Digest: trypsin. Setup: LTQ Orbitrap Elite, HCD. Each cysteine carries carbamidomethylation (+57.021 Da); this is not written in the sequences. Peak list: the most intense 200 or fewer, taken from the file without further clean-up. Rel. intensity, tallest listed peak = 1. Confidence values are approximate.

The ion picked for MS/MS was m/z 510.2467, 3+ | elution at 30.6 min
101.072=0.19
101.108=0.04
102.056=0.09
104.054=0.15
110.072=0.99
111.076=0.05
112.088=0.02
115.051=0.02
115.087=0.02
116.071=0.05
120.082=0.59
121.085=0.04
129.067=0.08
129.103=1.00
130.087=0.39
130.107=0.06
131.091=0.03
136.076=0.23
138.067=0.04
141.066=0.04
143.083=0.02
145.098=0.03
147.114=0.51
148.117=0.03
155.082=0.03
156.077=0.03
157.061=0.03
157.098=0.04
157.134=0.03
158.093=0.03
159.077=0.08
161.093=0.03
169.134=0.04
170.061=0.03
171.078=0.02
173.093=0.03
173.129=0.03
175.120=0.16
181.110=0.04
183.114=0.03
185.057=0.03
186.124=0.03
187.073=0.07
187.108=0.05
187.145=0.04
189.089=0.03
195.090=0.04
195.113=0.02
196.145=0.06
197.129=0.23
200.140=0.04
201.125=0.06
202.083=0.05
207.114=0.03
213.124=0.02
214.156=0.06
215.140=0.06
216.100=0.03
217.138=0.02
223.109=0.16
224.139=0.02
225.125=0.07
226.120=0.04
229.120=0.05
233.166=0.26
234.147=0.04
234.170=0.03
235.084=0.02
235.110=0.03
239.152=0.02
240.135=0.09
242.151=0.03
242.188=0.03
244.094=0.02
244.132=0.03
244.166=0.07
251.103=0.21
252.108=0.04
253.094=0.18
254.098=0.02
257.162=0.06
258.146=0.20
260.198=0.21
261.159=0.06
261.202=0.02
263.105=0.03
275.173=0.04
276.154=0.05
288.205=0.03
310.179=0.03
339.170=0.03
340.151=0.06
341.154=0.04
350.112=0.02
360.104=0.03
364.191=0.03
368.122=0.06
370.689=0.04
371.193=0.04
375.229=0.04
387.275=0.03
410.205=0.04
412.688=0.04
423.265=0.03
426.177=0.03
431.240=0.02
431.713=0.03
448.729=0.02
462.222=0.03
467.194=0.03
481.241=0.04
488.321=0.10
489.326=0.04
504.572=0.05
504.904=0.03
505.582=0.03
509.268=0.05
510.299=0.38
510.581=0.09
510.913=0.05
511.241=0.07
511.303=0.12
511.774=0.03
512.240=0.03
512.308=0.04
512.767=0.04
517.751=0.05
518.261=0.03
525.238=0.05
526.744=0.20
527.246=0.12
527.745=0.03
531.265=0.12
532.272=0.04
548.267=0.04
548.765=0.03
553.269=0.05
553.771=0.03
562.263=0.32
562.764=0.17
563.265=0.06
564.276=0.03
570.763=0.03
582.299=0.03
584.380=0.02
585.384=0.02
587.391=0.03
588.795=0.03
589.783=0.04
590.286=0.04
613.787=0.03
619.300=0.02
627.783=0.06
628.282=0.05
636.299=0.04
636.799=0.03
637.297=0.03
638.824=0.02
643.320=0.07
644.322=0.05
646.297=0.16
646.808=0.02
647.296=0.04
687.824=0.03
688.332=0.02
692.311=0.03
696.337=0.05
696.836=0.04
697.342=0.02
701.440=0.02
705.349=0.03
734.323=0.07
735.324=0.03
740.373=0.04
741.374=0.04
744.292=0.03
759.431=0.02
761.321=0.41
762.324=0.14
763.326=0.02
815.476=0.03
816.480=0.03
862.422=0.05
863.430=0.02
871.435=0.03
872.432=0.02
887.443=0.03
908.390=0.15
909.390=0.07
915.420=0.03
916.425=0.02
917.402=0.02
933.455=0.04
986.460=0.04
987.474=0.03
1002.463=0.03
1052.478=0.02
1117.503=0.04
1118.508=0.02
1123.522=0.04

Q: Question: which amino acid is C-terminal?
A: It is lysine (K).

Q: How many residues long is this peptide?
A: 13 amino acid residues.

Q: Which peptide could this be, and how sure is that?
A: HDDVSNRVEAMQK
Match probability: 99%
Alternative assignments: none

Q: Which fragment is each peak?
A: y1-H2O (129.103); immonium H (110.072); y1 (147.114); y1-NH3 (130.087); b10 2+ (562.263); b9 2+ (526.744); y2-NH3 (258.146); immonium Q (101.072); b2 (253.094); b10 2+ iso1 (562.764); immonium M (104.054); b9 2+ iso1 (527.246); immonium E (102.056); b3 (368.122); b11 2+ (627.783); y1-H2O iso1 (130.107); b10 2+ iso2 (563.265); y2-H2O (257.162); b11 2+ iso1 (628.282); parent-NH3 3+ (504.572); y12 2+ (696.337); immonium H iso1 (111.076); b10 (1123.522); y12 2+ iso1 (696.836); b7 2+ (412.688); immonium K (101.108); y2 (275.173); b9 2+ iso2 (527.745); y1 iso1 (148.117); y12-NH3 2+ (687.824); b8 2+ (462.222); y1-NH3 iso1 (131.091); b4 (467.194); parent-NH3 3+ iso1 (504.904); y11 2+ (638.824); immonium R-NH3 (112.088); b9 (1052.478); y7 2+ (431.240); b3-H2O (350.112); y12 2+ iso2 (697.342); b2 iso1 (254.098); b2-H2O (235.084)

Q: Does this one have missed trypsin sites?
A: 1: after R7.

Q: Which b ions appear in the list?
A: b2, b3, b4, b7, b8, b9, b10 and b11.

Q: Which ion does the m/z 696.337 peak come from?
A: The ion y12 2+ accounts for m/z 696.337: the last 12 residues (DDVSNRVEAMQK), charge 2+.